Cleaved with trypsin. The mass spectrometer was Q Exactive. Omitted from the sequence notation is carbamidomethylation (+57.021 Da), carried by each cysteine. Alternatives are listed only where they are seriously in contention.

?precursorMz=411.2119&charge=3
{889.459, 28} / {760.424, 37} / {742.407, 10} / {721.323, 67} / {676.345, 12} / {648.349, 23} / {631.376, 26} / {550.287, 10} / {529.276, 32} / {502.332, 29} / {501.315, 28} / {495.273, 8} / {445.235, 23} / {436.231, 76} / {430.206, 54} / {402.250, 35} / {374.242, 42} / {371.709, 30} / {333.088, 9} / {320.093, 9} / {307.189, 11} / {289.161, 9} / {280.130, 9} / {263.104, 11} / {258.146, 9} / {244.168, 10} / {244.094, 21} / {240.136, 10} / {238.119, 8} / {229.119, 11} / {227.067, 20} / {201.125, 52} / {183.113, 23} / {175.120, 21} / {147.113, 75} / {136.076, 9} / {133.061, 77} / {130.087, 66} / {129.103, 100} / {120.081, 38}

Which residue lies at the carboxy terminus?
Lysine, written K.

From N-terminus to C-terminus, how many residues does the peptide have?
The peptide is 11 residues long.

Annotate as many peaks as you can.
y(1)+ +K = 147.113; y(4)+ +GGL = 374.242; y(5)+ +K = 502.332; y(6)+ +E = 631.376; y(7)+ +E = 760.424; y(8)+ +E = 889.459; y(8)++ = 445.235; b(2)+ +DQ = 244.094; y(1)-H2O+ = 129.103; y(1)-NH3+ = 130.087; y(6)-H2O++ = 307.189; y(7)-H2O+ = 742.407; y(7)-H2O++ = 371.709; y(8)-H2O++ = 436.231; y(10)-NH3++ = 550.287; b(2)-NH3+ = 227.067; internal VE-CO = 201.125; internal VE = 229.119; internal EK-H2O = 240.136; internal EK = 258.146

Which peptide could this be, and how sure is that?
* DQVEEEKGGLK: 0.99

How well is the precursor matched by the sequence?
Expected m/z 411.2103; deviation +3.8 ppm.

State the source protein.
Monodehydroascorbate reductase 2 (MDAR2, Q93WJ8), residues 271 to 281 (not unique: other genes encoding it, 2).